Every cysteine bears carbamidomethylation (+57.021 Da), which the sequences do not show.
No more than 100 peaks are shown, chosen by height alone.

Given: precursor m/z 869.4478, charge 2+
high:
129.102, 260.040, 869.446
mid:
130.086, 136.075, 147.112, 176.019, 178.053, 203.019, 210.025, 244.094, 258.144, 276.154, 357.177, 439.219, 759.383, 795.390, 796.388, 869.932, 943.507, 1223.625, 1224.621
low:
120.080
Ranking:
1. KSNGQMLAINEIYEK, probability 0.90
PTMs: none | Theoretical neutral mass: 1736.8767 Da | Matched intensity: 70% | Cleavages seen: 6 of 14 | Stretches of unproven order: K1-Q5, M6-L7, A8-I9, N10-I12
Annotated peaks:
147.11,y1
276.15,y2
439.22,y3
795.39,y6
1223.63,y10
759.38,b7
943.51,b9
129.10,y1-H2O
130.09,y1-NH3
258.14,y2-H2O
869.45,p²⁺
244.09,internal NE
357.18,internal INE
136.08,imm(Y)
796.39,y6 M+1
1224.62,y10 M+1

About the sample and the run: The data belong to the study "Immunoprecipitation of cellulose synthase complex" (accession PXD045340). Origin (species): Arabidopsis thaliana. Experimental condition: material: seedlings; genotype: expressing LTi6b-GFP; treatment: control bait LTi6b-GFP; time: 10 days old; extract: GFP-Trap immunoprecipitation, on-bead trypsin digest. The enzyme used for digestion was trypsin. The fragmentation method was HCD, and the measurements were made on Q Exactive.